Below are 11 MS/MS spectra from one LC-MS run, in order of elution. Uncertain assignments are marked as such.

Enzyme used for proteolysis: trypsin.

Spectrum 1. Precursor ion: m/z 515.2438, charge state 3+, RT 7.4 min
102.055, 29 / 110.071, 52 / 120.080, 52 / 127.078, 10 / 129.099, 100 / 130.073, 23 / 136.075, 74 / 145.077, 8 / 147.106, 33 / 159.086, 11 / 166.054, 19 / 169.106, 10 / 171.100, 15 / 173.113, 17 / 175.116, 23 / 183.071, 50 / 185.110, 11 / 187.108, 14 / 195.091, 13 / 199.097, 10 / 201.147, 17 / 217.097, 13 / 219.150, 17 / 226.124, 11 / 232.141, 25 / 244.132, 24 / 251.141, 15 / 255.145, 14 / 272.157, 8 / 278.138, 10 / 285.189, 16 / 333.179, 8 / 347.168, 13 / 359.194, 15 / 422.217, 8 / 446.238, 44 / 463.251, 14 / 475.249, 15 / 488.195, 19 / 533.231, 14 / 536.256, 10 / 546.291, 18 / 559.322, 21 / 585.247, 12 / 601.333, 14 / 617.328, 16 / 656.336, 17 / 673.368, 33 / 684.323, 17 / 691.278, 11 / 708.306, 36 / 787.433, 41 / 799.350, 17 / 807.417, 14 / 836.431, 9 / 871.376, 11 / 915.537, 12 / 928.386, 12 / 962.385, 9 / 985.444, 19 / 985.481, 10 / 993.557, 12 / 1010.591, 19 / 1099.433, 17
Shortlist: {"HLGNNDGYNLSSPR": "99%"}
Mods: none
Bonds covered: 7 of 13
Precursor neutral mass: 1542.710 Da
Specificity: one end was not made by the enzyme
Peaks accounted for:
imm Y: 136.075
imm H: 110.071
y4: 446.238
b7: 708.306
y6: 673.368
y1: 175.116
y5: 559.322
y6-NH3: 656.336
y3-H2O++: 171.100
y2-NH3: 255.145
b8: 871.376
b7-NH3: 691.278
b5: 536.256
y7: 836.431
b4: 422.217

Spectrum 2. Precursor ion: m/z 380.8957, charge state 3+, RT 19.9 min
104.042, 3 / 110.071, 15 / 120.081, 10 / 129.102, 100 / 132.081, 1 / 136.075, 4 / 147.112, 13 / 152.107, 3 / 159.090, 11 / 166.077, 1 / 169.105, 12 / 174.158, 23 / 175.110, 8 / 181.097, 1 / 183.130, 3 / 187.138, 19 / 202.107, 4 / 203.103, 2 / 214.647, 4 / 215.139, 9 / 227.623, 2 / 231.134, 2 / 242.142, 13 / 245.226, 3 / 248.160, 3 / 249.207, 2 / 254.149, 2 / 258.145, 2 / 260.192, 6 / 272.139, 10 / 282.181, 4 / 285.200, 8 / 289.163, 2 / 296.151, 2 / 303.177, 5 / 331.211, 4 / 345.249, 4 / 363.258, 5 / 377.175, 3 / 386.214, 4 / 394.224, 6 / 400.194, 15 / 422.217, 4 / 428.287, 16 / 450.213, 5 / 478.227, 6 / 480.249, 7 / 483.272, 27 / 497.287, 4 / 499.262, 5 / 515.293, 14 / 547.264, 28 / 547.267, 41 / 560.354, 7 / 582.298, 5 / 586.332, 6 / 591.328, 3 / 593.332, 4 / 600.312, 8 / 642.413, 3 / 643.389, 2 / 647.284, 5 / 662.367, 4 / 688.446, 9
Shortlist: {"RN[Deamidated]QVTLPALK": "95%"}
Mods: deamidation on N2
Bonds covered: 7 of 9
Precursor neutral mass: 1139.665 Da
Peaks accounted for:
y1-H2O: 129.102
y4: 428.287
b3: 400.194
y1: 147.112
b2: 272.139
b5: 600.312
y2: 260.192
b5-H2O: 582.298
b4: 499.262
y4++: 214.647
y6: 642.413

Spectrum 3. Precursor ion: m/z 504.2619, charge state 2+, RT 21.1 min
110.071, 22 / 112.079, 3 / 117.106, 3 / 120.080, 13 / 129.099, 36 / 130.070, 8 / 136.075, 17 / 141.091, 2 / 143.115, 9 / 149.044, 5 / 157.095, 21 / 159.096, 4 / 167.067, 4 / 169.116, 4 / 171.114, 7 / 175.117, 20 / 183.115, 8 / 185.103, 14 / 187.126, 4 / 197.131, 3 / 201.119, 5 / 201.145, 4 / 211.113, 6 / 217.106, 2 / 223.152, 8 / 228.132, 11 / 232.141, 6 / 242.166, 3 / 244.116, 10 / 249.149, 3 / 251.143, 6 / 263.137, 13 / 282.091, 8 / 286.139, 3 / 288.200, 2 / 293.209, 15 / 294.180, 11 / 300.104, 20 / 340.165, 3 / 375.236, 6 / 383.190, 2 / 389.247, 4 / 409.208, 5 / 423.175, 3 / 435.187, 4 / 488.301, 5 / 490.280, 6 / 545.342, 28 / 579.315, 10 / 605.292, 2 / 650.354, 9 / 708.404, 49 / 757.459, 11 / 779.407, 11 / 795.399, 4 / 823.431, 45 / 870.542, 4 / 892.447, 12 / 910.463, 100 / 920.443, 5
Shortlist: {"PSDYGISLR": "99%"}
Mods: none
Bonds covered: 7 of 8
Precursor neutral mass: 1006.509 Da
Specificity: one end was not made by the enzyme
Peaks accounted for:
y8: 910.463
y6: 708.404
y7: 823.431
y5: 545.342
a2: 157.095
y1: 175.117
imm Y: 136.075
y8-H2O: 892.447
internal-GI: 171.114
y3: 375.236
y2: 288.200

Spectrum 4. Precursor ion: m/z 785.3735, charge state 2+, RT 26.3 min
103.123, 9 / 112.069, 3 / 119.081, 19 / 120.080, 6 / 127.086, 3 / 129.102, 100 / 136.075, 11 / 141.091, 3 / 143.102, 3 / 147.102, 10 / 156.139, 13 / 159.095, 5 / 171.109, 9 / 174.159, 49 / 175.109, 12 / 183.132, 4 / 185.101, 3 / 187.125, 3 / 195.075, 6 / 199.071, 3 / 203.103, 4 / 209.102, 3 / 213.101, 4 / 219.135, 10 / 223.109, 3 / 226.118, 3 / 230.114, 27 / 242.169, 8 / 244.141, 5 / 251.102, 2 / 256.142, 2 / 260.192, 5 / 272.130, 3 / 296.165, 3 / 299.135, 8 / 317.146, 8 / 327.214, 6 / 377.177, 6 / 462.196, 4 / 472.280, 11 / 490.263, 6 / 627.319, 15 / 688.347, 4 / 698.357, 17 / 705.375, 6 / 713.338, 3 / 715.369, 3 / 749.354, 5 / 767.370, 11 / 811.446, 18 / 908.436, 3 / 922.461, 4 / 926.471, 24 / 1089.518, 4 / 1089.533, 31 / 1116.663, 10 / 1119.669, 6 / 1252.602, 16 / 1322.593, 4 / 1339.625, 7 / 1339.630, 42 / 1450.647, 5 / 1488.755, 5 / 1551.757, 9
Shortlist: {"TQSYYDLAHLSDR with an M+1 precursor": "99%"}
Mods: none
Bonds covered: 9 of 12
Precursor neutral mass: 1568.732 Da (M+1 peak)
Peaks accounted for:
y11: 1339.630
y9: 1089.533
b2: 230.114
y8: 926.471
y7: 811.446
y6: 698.357
y10: 1252.602
y5: 627.319
imm Y: 136.075
b3-H2O: 299.135
b3: 317.146
y4: 490.263
y3: 377.177
y12-NH3: 1450.647
y11-NH3: 1322.593
b4-H2O: 462.196

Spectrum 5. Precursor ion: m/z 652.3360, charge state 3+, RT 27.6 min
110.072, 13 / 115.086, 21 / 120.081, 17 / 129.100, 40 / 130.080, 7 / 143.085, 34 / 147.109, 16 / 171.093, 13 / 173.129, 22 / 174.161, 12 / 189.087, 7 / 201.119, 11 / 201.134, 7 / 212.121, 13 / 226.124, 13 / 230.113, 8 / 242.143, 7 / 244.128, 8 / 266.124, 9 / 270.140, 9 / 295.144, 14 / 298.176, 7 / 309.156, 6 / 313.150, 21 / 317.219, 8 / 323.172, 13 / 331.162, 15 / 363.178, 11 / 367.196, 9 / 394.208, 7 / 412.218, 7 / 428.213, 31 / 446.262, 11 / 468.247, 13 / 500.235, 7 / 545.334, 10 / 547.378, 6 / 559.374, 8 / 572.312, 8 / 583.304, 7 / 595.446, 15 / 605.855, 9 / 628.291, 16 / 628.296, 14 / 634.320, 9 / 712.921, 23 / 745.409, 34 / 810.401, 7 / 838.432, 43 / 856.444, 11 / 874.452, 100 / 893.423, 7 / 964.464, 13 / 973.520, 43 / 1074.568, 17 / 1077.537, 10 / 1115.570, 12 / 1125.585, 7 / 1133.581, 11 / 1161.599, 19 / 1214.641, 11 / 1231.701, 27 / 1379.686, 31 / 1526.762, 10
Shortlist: unknown
Precursor neutral mass: 1953.986 Da

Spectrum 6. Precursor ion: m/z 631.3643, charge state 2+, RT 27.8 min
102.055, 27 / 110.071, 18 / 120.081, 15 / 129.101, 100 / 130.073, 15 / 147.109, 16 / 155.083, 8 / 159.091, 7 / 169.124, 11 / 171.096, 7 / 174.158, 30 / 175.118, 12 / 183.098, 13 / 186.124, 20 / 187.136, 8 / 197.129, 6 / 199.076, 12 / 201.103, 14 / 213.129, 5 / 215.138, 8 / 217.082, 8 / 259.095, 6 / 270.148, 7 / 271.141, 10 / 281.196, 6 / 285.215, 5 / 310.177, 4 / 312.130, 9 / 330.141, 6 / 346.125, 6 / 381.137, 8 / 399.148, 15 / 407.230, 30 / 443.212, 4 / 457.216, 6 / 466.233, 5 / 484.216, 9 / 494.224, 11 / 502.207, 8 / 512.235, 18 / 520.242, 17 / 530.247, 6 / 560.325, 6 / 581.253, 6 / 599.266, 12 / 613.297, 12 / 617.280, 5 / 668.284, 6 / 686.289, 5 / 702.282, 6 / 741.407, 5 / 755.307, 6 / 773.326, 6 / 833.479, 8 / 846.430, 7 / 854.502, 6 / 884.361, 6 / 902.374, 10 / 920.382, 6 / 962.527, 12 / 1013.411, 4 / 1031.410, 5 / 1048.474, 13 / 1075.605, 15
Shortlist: {"GKLEDVVLPYK with an M+1 precursor": "90%"}
Mods: none
Bonds covered: 5 of 10
Precursor neutral mass: 1260.714 Da (M+1 peak)
Peaks accounted for:
y1-H2O: 129.101
y3: 407.230
imm E: 102.055
b2: 186.124
y9: 1075.605
y8: 962.527
y7: 833.479
b3-H2O: 281.196
b8: 854.502
y2: 310.177

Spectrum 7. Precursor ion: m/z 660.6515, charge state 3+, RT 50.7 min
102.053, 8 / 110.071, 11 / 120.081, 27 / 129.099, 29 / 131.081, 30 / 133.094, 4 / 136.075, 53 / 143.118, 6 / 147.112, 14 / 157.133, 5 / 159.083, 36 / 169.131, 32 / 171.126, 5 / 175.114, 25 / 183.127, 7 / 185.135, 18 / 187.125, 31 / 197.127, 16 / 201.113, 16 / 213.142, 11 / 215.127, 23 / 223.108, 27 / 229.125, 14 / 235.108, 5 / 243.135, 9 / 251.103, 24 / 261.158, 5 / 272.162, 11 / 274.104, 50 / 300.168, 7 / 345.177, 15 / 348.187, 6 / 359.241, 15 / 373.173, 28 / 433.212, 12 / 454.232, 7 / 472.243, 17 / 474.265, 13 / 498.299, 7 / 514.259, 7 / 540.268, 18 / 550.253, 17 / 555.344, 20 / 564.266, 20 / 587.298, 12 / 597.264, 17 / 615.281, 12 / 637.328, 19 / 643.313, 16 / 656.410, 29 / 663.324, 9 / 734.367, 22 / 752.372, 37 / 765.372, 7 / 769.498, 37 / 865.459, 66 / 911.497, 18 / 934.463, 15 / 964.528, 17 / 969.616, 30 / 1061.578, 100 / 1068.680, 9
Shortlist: {"FGYGTAVVSYAEAVSESNK with an M+1 precursor": "85%"}
Mods: none
Bonds covered: 8 of 18
Precursor neutral mass: 1978.933 Da (M+1 peak)
Peaks accounted for:
imm Y: 136.075
y2++: 131.081
imm F: 120.081
y7: 734.367
y5: 564.266
b6: 597.264
y9: 934.463
y1: 147.112
y6: 663.324
imm E: 102.053
y3: 348.187
y2: 261.158

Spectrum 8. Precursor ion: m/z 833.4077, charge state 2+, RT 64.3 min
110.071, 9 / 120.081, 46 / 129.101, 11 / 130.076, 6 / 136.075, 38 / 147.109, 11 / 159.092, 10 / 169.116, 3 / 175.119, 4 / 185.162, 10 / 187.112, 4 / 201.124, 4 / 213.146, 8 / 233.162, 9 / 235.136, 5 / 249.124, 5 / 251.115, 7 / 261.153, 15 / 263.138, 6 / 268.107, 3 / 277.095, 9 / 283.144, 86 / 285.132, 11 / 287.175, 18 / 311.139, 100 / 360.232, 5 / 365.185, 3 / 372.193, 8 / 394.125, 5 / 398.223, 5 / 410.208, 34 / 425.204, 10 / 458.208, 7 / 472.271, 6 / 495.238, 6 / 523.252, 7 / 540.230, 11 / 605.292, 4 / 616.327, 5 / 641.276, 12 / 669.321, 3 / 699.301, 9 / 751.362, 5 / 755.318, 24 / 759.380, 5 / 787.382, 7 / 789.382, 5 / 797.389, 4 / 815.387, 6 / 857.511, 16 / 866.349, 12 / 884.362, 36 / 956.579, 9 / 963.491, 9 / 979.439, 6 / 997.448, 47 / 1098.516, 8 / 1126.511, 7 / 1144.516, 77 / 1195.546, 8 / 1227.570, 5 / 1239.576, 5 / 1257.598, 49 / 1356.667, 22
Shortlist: {"FFIIFLENTDYDK with an M+1 precursor": "90%"}
Mods: none
Bonds covered: 9 of 12
Precursor neutral mass: 1664.801 Da (M+1 peak)
Peaks accounted for:
y9: 1144.516
y10: 1257.598
y8: 997.448
imm F: 120.081
imm Y: 136.075
y7: 884.362
y6: 755.318
y5: 641.276
y7-H2O: 866.349
y1-H2O: 129.101
y4: 540.230
y3: 425.204
y9-H2O: 1126.511
y8-H2O: 979.439
y12++: 759.380
internal-DYD: 394.125

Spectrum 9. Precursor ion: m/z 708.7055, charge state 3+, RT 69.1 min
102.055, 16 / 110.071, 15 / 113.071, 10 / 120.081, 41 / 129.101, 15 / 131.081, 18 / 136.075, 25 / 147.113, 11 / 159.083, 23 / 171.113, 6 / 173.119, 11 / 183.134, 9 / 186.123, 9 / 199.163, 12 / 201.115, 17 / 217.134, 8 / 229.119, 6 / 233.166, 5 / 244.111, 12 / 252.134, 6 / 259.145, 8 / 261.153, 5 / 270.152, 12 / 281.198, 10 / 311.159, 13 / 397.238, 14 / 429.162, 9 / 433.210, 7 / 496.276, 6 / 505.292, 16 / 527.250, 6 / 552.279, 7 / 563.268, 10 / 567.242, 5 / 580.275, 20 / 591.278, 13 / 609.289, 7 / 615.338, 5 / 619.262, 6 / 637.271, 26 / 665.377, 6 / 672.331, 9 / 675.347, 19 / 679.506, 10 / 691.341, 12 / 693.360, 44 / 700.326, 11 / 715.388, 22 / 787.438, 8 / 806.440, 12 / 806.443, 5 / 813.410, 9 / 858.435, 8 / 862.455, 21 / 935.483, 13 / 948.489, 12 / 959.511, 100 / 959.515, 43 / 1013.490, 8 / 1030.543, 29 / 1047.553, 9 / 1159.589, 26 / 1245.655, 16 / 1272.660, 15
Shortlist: {"GTPATYFLIEAPFGNFHLK with an M+1 precursor": "90%"}
Mods: none
Bonds covered: 7 of 18
Precursor neutral mass: 2123.095 Da (M+1 peak)
Peaks accounted for:
y8: 959.511
internal-PATYFL: 693.360
imm F: 120.081
y9: 1030.543
y10: 1159.589
imm Y: 136.075
y6: 715.388
y7: 862.455
internal-PATYF: 580.275
a2: 131.081
imm E: 102.055
imm H: 110.071
y1-H2O: 129.101
b6: 591.278
y1: 147.113
internal-PATY: 433.210

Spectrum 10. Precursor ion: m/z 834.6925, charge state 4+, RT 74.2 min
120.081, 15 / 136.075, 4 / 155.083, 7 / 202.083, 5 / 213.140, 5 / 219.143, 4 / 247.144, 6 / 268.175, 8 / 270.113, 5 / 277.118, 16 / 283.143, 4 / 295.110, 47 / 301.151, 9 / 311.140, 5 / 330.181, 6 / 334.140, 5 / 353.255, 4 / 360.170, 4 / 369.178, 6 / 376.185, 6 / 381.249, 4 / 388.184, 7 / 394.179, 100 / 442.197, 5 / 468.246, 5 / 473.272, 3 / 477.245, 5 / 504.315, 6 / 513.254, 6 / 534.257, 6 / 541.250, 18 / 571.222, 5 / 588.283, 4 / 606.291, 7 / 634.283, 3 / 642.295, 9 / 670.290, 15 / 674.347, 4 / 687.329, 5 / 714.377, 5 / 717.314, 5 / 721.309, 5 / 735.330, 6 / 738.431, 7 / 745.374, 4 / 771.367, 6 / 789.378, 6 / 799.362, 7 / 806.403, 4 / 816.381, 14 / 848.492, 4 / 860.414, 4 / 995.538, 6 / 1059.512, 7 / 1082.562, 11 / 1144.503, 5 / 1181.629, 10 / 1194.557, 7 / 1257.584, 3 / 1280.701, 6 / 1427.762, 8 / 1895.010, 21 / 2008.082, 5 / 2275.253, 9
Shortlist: {"IVFQGEADQAPGIIPGDVVFVVSEQPHPLFK with an M+2 precursor": "90%"}
Mods: none
Bonds covered: 12 of 30
Precursor neutral mass: 3334.741 Da (M+2 peak)
Peaks accounted for:
y17: 1895.010
imm F: 120.081
y9: 1082.562
y10: 1181.629
y21: 2275.253
y12: 1427.762
y6: 738.431
b10: 1059.512
y11: 1280.701
y4: 504.315
internal-PGDV: 369.178
y8: 995.538
y12++: 714.377
y18: 2008.082
internal-PGDVV: 468.246
b8: 860.414
internal-PGII: 381.249
b6: 674.347

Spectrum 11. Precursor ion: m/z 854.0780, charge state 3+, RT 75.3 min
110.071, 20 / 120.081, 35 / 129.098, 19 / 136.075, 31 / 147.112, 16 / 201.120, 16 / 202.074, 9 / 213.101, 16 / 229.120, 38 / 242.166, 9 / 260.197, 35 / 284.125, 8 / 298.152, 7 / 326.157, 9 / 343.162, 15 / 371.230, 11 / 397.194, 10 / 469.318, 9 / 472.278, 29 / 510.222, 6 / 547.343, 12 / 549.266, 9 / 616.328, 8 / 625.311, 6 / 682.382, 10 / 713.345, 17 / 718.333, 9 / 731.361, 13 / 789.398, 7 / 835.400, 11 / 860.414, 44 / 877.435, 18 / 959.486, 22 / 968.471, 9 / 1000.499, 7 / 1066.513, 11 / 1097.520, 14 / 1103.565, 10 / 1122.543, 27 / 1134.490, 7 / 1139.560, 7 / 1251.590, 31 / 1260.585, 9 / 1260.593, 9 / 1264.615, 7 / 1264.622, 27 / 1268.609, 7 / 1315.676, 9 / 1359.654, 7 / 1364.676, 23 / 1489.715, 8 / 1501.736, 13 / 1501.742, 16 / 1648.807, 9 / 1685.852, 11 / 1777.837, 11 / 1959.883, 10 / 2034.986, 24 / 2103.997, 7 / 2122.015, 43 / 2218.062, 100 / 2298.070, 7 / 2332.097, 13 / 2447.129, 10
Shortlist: {"LDNPSGS[Dehydrated]LEFHLEYVFNGSPDIK": "20%", "LDNPS[Dehydrated]GSLEFHLEYVFNGSPDIK": "15%"}
The fragments leave the site open.
Precursor neutral mass: 2559.212 Da
Peaks accounted for under the best match:
y20: 2218.062
y8-NH3: 860.414
b2: 229.120
imm F: 120.081
y2: 260.197
imm Y: 136.075
y11-NH3: 1251.590
y4: 472.278
y10-NH3: 1122.543
y12-NH3: 1364.676
y9-NH3: 959.486
imm H: 110.071
y8: 877.435
y7-NH3: 713.345
a2: 201.120
y1: 147.112
b3: 343.162
y21: 2332.097
y13-NH3: 1501.736
y15-NH3: 1777.837
y22: 2447.129
y14-NH3: 1648.807
y6: 616.328
y19-NH3: 2103.997
y10: 1139.560
y11: 1268.609
b5-NH3: 510.222